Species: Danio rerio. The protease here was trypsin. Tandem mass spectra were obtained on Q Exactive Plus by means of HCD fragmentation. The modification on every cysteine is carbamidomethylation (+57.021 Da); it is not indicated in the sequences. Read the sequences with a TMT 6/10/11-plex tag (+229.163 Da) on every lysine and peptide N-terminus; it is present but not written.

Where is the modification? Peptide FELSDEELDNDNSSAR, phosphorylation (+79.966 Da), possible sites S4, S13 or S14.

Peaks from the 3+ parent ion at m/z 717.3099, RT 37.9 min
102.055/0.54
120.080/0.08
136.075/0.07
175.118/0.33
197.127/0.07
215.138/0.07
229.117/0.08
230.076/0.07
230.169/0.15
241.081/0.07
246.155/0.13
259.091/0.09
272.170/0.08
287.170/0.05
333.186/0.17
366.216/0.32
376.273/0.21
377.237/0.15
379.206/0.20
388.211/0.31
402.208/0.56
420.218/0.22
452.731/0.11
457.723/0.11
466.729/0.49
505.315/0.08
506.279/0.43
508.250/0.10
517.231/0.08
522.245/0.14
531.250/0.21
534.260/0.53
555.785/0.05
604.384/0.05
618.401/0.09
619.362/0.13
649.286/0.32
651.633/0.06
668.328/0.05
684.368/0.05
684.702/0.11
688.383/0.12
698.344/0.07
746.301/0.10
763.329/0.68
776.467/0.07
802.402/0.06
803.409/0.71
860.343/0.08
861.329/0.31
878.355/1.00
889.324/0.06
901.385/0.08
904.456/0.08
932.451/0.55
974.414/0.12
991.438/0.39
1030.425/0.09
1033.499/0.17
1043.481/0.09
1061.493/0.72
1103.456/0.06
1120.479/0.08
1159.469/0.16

FELS[Phospho]DEELDNDNSSAR, with S4 as the site. The evidence from y_5 at 534.260, y_7 at 763.329 and y_9 at 991.438 fits S4 and not S13. Take y_5 at 534.260, y_7 at 763.329 and y_9 at 991.438: this evidence fits S4 and not S14.

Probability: 99%
Interpreted peaks: immonium E = 102.055, immonium F = 120.080, y_1 = 175.118, int(LD) = 229.117, int(DN) = 230.076, tag ion = 230.169, int(EE-H2O) = 241.081, y_2 = 246.155, int(EE) = 259.091, y_3 = 333.186, b_1 = 377.237, y_4-H2O = 402.208, y_4 = 420.218, b_2 = 506.279, y_5-NH3 = 517.231, y_5 = 534.260, b_3 = 619.362, y_6 = 649.286, b_4-H3PO4 = 688.383, y_7-NH3 = 746.301, y_7 = 763.329, b_5-H3PO4 = 803.409, y_8-H2O = 860.343, y_8-NH3 = 861.329, y_8 = 878.355, b_5 = 901.385, b_6-H3PO4 = 932.451, y_9-NH3 = 974.414, y_9 = 991.438, b_6 = 1030.425, b_7-H3PO4 = 1061.493, y_10-NH3 = 1103.456, y_10 = 1120.479, b_7 = 1159.469